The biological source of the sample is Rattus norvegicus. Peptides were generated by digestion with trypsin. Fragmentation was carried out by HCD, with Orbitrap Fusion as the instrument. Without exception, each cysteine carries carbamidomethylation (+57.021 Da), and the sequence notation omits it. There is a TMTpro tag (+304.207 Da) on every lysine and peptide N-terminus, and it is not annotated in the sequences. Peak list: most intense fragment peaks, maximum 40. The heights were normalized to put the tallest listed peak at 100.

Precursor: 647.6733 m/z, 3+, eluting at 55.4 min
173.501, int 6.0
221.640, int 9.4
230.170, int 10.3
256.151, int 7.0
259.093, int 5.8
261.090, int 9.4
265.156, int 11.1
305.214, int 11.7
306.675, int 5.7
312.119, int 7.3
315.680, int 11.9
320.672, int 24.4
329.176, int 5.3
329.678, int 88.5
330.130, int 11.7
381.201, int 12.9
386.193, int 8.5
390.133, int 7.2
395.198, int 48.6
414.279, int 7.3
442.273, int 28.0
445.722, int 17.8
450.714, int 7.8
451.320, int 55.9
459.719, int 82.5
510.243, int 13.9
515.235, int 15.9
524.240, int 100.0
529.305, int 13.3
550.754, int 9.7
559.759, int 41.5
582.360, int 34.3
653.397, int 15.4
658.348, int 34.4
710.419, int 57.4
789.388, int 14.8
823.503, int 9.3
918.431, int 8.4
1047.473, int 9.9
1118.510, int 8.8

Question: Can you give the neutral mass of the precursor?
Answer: The value is 1939.998 Da, the product of (m/z − 1.00728) and 3.

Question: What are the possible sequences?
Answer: {"HSEMEEAIGAMK": 0.99}

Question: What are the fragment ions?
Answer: y1+ (451.320) | y2+ (582.360) | y3+ (653.397) | y4+ (710.419) | y5+ (823.503) | b1+ (442.273) | b1++ (221.640) | b2+ (529.305) | b2++ (265.156) | b3+ (658.348) | b3++ (329.678) | b4+ (789.388) | b4++ (395.198) | b5+ (918.431) | b5++ (459.719) | b6+ (1047.473) | b6++ (524.240) | b7+ (1118.510) | b7++ (559.759) | b2-H2O++ (256.151) | b3-H2O++ (320.672) | b4-H2O++ (386.193) | b5-H2O++ (450.714) | b6-H2O++ (515.235) | b7-H2O++ (550.754) | a1+ (414.279) | int(EE) (259.093) | int(EM) (261.090) | int(EEA-H2O) (312.119) | int(EEA) (330.130) | int(EME) (390.133) | cleaved tag (305.214)

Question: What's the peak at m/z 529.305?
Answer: m/z 529.305 is assigned as b2+, that is, the first 2 residues (HS), charge 1+.